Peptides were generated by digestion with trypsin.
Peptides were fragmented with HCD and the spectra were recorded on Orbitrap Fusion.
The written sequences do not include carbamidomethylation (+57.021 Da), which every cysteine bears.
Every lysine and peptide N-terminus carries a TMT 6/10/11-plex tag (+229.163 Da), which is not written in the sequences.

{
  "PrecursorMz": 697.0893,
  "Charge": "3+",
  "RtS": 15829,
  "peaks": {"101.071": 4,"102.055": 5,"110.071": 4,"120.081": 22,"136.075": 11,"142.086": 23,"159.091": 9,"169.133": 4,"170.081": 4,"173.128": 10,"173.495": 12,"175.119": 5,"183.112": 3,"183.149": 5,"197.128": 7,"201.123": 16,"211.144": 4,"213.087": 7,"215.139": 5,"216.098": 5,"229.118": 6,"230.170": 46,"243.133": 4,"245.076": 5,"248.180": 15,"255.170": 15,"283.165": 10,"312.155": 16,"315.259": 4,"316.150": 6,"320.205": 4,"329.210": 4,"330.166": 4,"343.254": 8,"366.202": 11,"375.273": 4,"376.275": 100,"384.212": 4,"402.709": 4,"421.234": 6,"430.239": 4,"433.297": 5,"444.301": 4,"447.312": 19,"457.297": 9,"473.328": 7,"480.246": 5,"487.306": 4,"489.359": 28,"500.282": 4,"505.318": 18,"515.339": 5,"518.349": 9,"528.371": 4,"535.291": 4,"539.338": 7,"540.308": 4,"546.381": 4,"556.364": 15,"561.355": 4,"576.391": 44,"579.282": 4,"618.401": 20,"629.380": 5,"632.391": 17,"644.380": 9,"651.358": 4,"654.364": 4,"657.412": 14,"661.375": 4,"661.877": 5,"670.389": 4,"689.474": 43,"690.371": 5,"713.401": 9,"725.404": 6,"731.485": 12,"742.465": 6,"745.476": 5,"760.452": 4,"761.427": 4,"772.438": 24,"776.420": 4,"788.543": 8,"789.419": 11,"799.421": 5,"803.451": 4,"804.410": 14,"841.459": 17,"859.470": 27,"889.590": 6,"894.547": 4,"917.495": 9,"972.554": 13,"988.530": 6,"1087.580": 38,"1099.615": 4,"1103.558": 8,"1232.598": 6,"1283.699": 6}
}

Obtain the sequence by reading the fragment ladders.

Taking the precursor at m/z 697.0893 with its charge of 3+, we get a neutral mass of 2088.246 Da.

Starting from water plus a proton (19.018), the y series reads from the C-terminus:
y1 376.275: +357.257 = K(+229.16)
y2 489.359: +113.084 = L/I
y3 576.391: +87.032 = S
y4 689.474: +113.083 = L/I
y5 788.543: +99.069 = V
y6 889.590: +101.047 = T
Delta (MH+ - last y): 1199.66 = a gap, left open

b ladder, starting at 1.007 for a proton, read from the N-terminus:
b1 343.254: +342.247 = L/I with the terminal +229.16
b2 457.297: +114.043 = N
b3 556.364: +99.067 = V
b4 657.412: +101.048 = T
b5 772.438: +115.026 = D
b6 859.470: +87.032 = S
b7 972.554: +113.084 = L/I
b8 1087.580: +115.026 = D

Joining the ladders at b 1087.580 and y 889.590: 113.09 = L/I

We match the spectrum to INVTDSLDLTVLSIK, calculated mass 2088.245 Da. The ladders do not distinguish L from I.

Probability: 99%
Interpreted peaks:
  376.275 y1
  489.359 y2
  576.391 y3
  689.474 y4
  788.543 y5
  889.590 y6
  343.254 b1
  457.297 b2
  556.364 b3
  657.412 b4
  772.438 b5
  859.470 b6
  972.554 b7
  1087.580 b8
  539.338 b3-NH3
  841.459 b6-H2O
  1283.699 b10-H2O
  315.259 a1
  528.371 a3
  312.155 internal DLT-H2O
  316.150 internal VTD
  330.166 internal DLT
  230.170 whole tag